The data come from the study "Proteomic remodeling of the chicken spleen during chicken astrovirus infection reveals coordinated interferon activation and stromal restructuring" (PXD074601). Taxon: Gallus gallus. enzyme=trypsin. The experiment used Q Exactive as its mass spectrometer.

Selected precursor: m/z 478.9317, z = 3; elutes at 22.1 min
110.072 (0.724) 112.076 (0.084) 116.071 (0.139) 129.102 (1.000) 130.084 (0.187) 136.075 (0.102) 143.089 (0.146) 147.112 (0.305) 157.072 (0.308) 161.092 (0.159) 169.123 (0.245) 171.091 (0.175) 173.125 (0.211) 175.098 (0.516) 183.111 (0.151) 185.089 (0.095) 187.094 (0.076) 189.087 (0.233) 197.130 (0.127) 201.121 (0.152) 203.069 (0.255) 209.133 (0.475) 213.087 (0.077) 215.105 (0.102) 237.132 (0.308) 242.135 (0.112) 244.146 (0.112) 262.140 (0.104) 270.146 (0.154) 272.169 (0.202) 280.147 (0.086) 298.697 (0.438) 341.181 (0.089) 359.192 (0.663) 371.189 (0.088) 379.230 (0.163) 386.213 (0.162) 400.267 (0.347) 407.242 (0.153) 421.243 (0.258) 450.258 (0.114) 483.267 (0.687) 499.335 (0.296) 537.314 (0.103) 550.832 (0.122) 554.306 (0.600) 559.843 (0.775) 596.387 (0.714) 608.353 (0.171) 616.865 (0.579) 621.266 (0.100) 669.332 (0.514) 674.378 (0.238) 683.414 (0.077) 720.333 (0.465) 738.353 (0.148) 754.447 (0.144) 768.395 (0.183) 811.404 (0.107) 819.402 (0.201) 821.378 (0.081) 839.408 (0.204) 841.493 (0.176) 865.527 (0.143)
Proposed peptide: SDNPRPATPVKPR
How sure: almost certain, 99%
Modified residues: none
Calculated monoisotopic mass: 1433.7739 Da
Bonds covered: 9 of 12
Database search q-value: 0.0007
Source protein: CD99 molecule (chicken D blood group) (CD99, A0A3Q3A7M3)
Position in protein: 59-71
Taxon: Gallus gallus
Annotation: {"272.169": "y2", "400.267": "y3", "499.335": "y4", "596.387": "y5", "298.697": "y5^2", "865.527": "y8", "559.843": "y10^2", "616.865": "y11^2", "674.378": "y12^2", "203.069": "b2", "738.353": "b7", "839.408": "b8", "608.353": "y11-NH3^2", "811.404": "a8", "270.146": "int(PAT)"}